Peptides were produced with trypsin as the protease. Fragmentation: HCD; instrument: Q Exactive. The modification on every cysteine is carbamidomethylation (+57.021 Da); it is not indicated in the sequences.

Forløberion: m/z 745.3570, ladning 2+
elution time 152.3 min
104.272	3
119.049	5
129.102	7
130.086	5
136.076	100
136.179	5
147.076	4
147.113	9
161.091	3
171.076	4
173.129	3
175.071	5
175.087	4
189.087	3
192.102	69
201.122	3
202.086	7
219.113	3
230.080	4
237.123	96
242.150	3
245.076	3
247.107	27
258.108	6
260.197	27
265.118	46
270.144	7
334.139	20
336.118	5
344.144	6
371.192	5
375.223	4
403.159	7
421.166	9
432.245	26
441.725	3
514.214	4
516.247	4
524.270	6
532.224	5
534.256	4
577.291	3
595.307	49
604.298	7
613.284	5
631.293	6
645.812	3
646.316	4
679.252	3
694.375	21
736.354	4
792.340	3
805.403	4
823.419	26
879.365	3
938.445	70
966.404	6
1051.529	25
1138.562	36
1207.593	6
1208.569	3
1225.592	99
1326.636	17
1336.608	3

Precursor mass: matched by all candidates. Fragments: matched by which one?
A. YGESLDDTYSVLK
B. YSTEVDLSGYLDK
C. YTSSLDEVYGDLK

C

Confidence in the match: 99%
Peak identities: {"136.076": "imm(Y)", "1225.592": "y11", "237.123": "a2", "938.445": "y8", "595.307": "y5", "265.118": "b2", "1138.562": "y10", "247.107": "b2-H2O", "260.197": "y2", "432.245": "y4", "823.419": "y7", "1051.529": "y9", "694.375": "y6", "334.139": "b3-H2O", "1326.636": "y12", "147.113": "y1", "604.298": "y11-H2O(2+)", "129.102": "y1-H2O", "344.144": "internal-DEV", "1207.593": "y11-H2O", "175.071": "internal-SS", "130.086": "y1-NH3", "336.118": "internal-YGD", "805.403": "y7-H2O", "147.076": "internal-SS-CO", "534.256": "b5-H2O", "736.354": "prec-H2O(2+)", "375.223": "y3", "171.076": "internal-TS-H2O", "1208.569": "y11-NH3", "173.129": "internal-SL-CO", "189.087": "internal-TS", "161.091": "internal-TS-CO", "245.076": "internal-DE", "201.122": "internal-SL"}